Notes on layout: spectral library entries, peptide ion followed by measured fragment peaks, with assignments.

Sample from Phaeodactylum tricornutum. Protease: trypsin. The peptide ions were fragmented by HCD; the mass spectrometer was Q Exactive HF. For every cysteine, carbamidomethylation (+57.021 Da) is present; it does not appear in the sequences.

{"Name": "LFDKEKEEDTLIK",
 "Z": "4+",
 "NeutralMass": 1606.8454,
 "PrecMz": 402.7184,
 "mass_to_charge": [102.055, 114.092, 116.071, 120.081, 127.086, 128.107, 129.102, 130.065, 130.086, 136.075, 143.117, 147.113, 158.092, 159.076, 169.098, 173.128, 175.119, 185.165, 187.144, 197.128, 199.144, 199.181, 201.088, 201.123, 202.107, 204.133, 209.090, 210.241, 211.180, 215.138, 217.098, 226.118, 233.165, 235.107, 240.132, 240.170, 244.130, 244.164, 246.182, 247.107, 257.197, 260.197, 261.160, 262.140, 263.102, 268.165, 286.139, 288.134, 288.202, 302.198, 359.237, 371.180, 373.279, 375.224, 388.807, 393.197, 482.192, 488.281, 498.269, 522.292, 559.316, 569.304, 589.361, 635.374],
 "i": [13, 5, 3, 100, 19, 4, 88, 4, 49, 20, 6, 70, 3, 4, 4, 13, 38, 3, 26, 3, 4, 6, 3, 16, 6, 10, 3, 6, 5, 14, 23, 4, 22, 3, 5, 44, 4, 3, 3, 5, 4, 18, 4, 22, 3, 11, 3, 4, 6, 6, 4, 4, 4, 13, 3, 5, 3, 19, 5, 53, 17, 6, 12, 12],
 "ann": ["imm. E", "", "", "imm. F", "", "", "y(1)-H2O", "", "y(1)-NH3", "", "", "y(1)", "", "", "", "", "", "", "y(3) 2+", "", "", "", "", "", "", "", "", "", "", "", "", "", "a(2)", "", "", "", "b(4)-NH3 2+", "", "", "", "", "y(2)", "b(2)", "", "", "", "", "", "", "", "", "", "y(3)", "", "", "", "", "y(8) 2+", "", "", "", "", "y(5)", ""]}
Match probability: 0.99

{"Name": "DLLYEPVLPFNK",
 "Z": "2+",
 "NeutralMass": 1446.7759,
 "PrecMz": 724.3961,
 "mass_to_charge": [101.071, 120.081, 123.080, 129.102, 130.065, 130.086, 133.061, 136.076, 146.060, 147.112, 159.092, 169.133, 175.119, 197.129, 201.122, 203.004, 210.419, 214.118, 229.119, 239.149, 249.159, 261.157, 302.176, 302.210, 342.203, 359.170, 364.151, 488.257, 494.228, 504.230, 505.276, 814.471, 926.680],
 "i": [10, 62, 10, 33, 8, 14, 12, 100, 9, 15, 33, 12, 15, 11, 75, 8, 11, 9, 76, 9, 10, 17, 10, 9, 34, 11, 9, 9, 8, 9, 82, 10, 11],
 "ann": ["", "imm. F", "", "y(1)-H2O", "", "y(1)-NH3", "", "imm. Y", "", "y(1)", "", "internal PV-CO", "", "internal PV", "a(2)", "", "", "", "b(2)", "", "", "y(2)", "", "", "b(3)", "internal PFN", "", "y(4)-NH3", "", "", "y(4)", "y(7)", ""]}
Match probability: 0.99

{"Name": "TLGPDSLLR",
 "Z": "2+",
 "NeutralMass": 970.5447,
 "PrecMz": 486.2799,
 "mass_to_charge": [101.072, 110.072, 120.081, 123.081, 127.087, 129.103, 136.076, 141.102, 147.114, 159.092, 165.091, 169.085, 175.119, 176.106, 187.144, 197.129, 199.056, 199.108, 209.078, 209.910, 215.139, 226.120, 227.103, 228.907, 233.165, 255.146, 261.157, 304.519, 329.191, 440.263, 480.575, 488.318, 603.344, 745.397, 757.421, 874.436, 959.508],
 "i": [10, 6, 100, 25, 9, 28, 30, 6, 8, 12, 7, 7, 30, 7, 68, 8, 8, 47, 8, 14, 9, 7, 20, 6, 32, 14, 37, 6, 9, 13, 6, 9, 13, 29, 49, 25, 7],
 "ann": ["", "", "", "", "", "", "", "", "", "", "", "", "y(1)", "", "a(2)", "b(2)-H2O", "", "", "", "", "b(2)", "", "", "", "", "", "", "", "", "", "", "y(4)", "y(5)", "", "y(7)", "", ""]}
Match probability: 0.98

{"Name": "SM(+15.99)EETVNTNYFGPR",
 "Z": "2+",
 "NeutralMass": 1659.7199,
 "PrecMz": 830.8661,
 "mass_to_charge": [127.087, 129.102, 130.087, 136.039, 136.076, 143.082, 147.113, 154.050, 155.081, 169.097, 171.076, 175.119, 187.145, 200.037, 200.103, 201.123, 216.099, 218.048, 226.118, 229.118, 235.075, 247.108, 259.093, 265.119, 288.082, 293.113, 294.147, 297.156, 297.191, 300.119, 302.205, 313.187, 329.192, 342.130, 364.117, 366.689, 368.191, 373.172, 375.198, 401.167, 476.267, 639.319, 668.371, 718.364, 732.368, 753.370, 754.353, 854.412, 944.467, 945.486, 951.432, 968.456, 1031.513, 1058.569, 1067.513, 1088.537, 1159.629, 1160.602, 1168.569, 1246.597, 1258.688, 1297.608, 1347.646, 1426.663],
 "i": [21, 37, 23, 23, 31, 22, 26, 97, 32, 26, 41, 43, 13, 25, 31, 21, 13, 12, 27, 12, 67, 13, 12, 61, 72, 22, 11, 13, 11, 13, 13, 12, 32, 23, 31, 11, 23, 25, 27, 22, 19, 23, 32, 12, 33, 13, 23, 42, 10, 58, 22, 100, 12, 25, 46, 23, 55, 30, 45, 11, 22, 23, 25, 38],
 "ann": ["", "", "", "", "imm. Y", "", "", "", "", "", "b(2)-CH4SO", "y(1)", "", "", "", "", "", "", "", "", "b(2)", "", "", "", "", "", "", "", "", "b(3)-CH4SO", "", "", "y(3)", "", "b(3)", "", "", "", "", "", "y(4)", "y(5)", "", "", "", "y(6)", "", "y(7)", "", "", "y(8)-NH3", "y(8)", "", "", "y(9)", "", "", "", "y(10)", "", "", "y(11)", "", "y(12)"]}
Match probability: 0.99